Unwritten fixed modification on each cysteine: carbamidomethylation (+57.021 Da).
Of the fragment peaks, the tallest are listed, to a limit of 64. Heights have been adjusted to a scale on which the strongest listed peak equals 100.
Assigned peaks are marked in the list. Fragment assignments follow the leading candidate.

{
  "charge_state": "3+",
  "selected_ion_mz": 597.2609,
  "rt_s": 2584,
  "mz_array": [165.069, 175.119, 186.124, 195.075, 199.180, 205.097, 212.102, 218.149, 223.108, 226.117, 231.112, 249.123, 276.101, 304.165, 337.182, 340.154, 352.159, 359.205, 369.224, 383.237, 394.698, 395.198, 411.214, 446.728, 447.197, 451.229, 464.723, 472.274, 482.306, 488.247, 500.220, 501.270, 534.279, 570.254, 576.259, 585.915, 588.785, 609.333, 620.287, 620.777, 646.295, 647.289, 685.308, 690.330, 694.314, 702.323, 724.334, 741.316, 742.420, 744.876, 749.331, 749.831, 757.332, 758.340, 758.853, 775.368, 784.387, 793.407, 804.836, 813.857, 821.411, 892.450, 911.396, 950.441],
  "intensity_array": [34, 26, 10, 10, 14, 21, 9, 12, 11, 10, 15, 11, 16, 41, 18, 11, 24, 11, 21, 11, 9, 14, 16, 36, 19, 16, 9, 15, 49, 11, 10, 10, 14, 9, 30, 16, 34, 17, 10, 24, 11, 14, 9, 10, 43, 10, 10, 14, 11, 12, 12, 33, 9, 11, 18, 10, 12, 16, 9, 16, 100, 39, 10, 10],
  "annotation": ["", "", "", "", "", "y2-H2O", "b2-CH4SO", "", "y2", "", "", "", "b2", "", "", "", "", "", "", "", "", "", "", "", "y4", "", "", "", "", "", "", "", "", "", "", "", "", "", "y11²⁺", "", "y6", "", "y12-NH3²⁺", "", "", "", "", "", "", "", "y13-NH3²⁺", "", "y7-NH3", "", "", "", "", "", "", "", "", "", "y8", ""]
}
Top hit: M(ox)QQFAEQHQAQHSGF
Match confidence: probable
Monoisotopic mass: 1788.7638 Da | Mass error: -1.6 ppm | Explained intensity: 12% | Bond coverage: 6 of 14 | Protein's organism: Cricetulus griseus | Observed mass: 1788.761 Da

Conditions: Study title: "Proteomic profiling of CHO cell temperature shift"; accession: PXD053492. The sample material stems from Cricetulus griseus. enzyme=trypsin. Spectra from Orbitrap Eclipse, fragmentation method HCD.